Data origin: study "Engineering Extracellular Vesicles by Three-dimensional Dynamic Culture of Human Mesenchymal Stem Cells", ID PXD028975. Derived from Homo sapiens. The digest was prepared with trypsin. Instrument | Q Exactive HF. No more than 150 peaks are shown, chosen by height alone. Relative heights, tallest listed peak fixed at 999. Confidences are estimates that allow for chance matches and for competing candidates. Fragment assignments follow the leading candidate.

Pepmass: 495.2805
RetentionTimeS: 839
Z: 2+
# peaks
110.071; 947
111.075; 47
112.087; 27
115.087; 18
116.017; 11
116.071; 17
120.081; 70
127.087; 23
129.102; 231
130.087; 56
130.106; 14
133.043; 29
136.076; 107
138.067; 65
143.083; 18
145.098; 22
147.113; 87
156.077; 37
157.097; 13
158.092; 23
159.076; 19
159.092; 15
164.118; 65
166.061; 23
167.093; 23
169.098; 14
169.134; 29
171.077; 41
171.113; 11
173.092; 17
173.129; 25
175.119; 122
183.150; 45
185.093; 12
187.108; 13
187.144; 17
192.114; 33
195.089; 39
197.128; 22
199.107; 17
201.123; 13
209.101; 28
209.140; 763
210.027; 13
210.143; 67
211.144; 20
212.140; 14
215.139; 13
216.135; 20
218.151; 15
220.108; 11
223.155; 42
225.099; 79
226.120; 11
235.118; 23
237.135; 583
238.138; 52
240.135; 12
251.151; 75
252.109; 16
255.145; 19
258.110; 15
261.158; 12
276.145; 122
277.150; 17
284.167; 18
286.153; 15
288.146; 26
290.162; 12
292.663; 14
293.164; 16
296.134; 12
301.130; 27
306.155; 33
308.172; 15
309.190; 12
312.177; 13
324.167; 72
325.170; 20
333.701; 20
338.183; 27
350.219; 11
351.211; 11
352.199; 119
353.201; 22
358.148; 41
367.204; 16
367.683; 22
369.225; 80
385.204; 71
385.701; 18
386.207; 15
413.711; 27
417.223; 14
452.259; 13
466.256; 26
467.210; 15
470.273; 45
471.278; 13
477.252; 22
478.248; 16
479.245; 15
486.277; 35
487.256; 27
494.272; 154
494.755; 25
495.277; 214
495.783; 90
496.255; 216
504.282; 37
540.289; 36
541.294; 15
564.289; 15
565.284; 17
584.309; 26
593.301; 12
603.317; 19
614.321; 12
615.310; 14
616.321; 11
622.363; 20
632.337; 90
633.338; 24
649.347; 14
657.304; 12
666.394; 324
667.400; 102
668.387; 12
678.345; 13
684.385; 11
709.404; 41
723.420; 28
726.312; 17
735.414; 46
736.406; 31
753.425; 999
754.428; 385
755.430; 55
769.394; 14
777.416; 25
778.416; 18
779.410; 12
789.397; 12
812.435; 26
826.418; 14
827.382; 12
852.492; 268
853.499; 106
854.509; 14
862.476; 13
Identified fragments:
175.119	y1
369.225	y3
470.273	y4
666.394	y6
333.701	y6^2
753.425	y7
852.492	y8
237.135	b2
324.167	b3
158.092	y1-NH3
255.145	y2-NH3
352.199	y3-NH3
452.259	y4-H2O
735.414	y7-H2O
736.406	y7-NH3
306.155	b3-H2O
209.140	a2
486.277	precursor-H2O^2
495.277	precursor^2
157.097	internal SP-CO
169.098	internal VS-H2O
169.134	internal PV-CO
171.113	internal TP-CO
173.129	internal VT-CO
185.093	internal SP
187.108	internal VS
197.128	internal PV
199.107	internal TP
201.123	internal VT
110.071	imm H
112.087	imm R-NH3
111.075	imm H iso1
210.143	a2 iso1
211.144	a2 iso2
238.138	b2 iso1
325.170	b3 iso1
353.201	y3-NH3 iso1
471.278	y4 iso1
495.783	precursor^2 iso1
667.400	y6 iso1
754.428	y7 iso1
755.430	y7 iso2
853.499	y8 iso1
854.509	y8 iso2
Interpretation: HVSPVTPPR
Confidence: secure, 99%
Theoretical neutral mass: 988.5454 Da
Mass error: +1.0 ppm
Matched intensity: 64%
Bonds covered: 6 of 8
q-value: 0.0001
Species: Homo sapiens
Measured neutral mass: 988.546 Da
Residues the ladder does not order: P4-V5